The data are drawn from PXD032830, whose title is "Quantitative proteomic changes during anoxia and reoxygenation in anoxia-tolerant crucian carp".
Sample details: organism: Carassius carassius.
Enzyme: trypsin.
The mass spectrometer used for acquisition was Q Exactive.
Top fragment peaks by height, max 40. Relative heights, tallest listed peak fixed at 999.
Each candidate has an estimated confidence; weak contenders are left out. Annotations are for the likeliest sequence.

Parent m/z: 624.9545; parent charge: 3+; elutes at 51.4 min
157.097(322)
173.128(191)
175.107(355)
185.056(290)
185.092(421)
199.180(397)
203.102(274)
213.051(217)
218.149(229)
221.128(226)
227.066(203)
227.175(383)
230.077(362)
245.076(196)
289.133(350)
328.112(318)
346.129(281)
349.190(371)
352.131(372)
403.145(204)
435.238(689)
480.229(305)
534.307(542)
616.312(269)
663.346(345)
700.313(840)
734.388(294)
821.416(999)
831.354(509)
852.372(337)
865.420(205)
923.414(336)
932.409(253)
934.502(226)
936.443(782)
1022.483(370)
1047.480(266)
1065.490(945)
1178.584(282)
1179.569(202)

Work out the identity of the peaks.
y3 +C(+57.02)KK at 435.238 | y4 +V at 534.307 | y5 +E at 663.346 | y6 +A at 734.388 | y7 +S at 821.416 | y8 +D at 936.443 | y9 +E at 1065.490 | y10 +L at 1178.584 | b2 +TT at 203.102 | y9-H2O at 1047.480 | b2-H2O at 185.092 | a2 at 175.107 | int ED-H2O at 227.066 | int ED at 245.076 | int C(+57.02)K at 289.133 | int EDSA at 403.145

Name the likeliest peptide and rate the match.
TTEDTFLEDSAEVC(+57.02)KK [secure]

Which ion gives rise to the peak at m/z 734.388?
The ion at m/z 734.388 is y6, corresponding to the last 6 residues (AEVCKK), charge 1+.

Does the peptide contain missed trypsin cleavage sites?
1 missed, following K15.

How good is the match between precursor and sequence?
Taking 624.9559 as the calculated m/z, the error equals -2.2 ppm.

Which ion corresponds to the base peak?
Assignment for m/z 821.416: y7, i.e. the last 7 residues (SAEVCKK), charge 1+.